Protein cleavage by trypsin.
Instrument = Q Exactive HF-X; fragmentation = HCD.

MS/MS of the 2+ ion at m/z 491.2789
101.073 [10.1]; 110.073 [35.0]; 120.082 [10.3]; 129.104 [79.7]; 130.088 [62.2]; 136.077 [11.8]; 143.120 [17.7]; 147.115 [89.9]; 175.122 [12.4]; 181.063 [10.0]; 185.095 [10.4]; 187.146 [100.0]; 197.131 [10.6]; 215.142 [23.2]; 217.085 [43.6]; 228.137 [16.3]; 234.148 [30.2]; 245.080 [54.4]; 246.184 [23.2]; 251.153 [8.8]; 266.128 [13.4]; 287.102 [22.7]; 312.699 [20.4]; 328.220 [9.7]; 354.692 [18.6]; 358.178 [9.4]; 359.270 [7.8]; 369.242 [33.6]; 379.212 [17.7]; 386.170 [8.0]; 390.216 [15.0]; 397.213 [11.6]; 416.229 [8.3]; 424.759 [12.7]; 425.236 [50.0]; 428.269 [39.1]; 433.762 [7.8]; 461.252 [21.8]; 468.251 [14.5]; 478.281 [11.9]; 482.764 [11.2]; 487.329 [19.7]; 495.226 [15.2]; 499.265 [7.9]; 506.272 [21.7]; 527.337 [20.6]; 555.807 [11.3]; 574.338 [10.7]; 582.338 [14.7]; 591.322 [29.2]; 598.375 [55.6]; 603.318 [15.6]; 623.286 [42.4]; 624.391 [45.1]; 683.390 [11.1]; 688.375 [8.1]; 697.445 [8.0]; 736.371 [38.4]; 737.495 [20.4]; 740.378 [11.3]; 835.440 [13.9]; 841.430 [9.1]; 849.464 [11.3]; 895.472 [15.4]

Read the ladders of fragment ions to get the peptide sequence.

The precursor ion (m/z 491.2789, charge 2+) has a neutral mass of 980.543 Da.

The y-ion series, read from the C-terminus, with a start of 19.018 (water plus a proton):
y1 147.115: +128.097 = K
y2 246.184: +99.069 = V
y3 359.270: +113.086 = L/I
y4 487.329: +128.059 = Q
y5 624.391: +137.062 = H
What remains between the final y ion and the whole peptide (MH+)? 357.16 = a gap of unknown composition

b ions in order from the N-terminus, measured from a proton (1.007):
b2 245.080: +244.073 = possibly D + E, or M(+15.99) + P
b4 495.226: +250.146 = possibly H + L/I
b5 623.286: +128.060 = Q
b6 736.371: +113.085 = L/I
b7 835.440: +99.069 = V
Gap from the last b ion to MH+ - H2O: 128.10 = K

Given the precursor mass, the b ion at 245.080 and the y ion at 624.391 break bonds that are 113.09 apart: L/I

Together the steps give <gap 244.073>LHQLVK, with each open stretch written as its mass. I and L are not distinguished.

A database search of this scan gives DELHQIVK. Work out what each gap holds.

244.073: DE, 244.070 by calculation
The whole peptide comes to 980.529 Da, against 980.543 measured.

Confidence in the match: secure
What each peak is:
101.073	immonium Q
110.073	immonium H
129.104	y1-H2O
130.088	y1-NH3
147.115	y1
217.085	a2
245.080	b2
246.184	y2
312.699	y5^2
359.270	y3
369.242	y6^2
379.212	internal-LHQ
424.759	y7-H2O^2
433.762	y7^2
478.281	internal-HQIV
482.764	p-NH3^2
487.329	y4
495.226	b4
623.286	b5
624.391	y5
736.371	b6
835.440	b7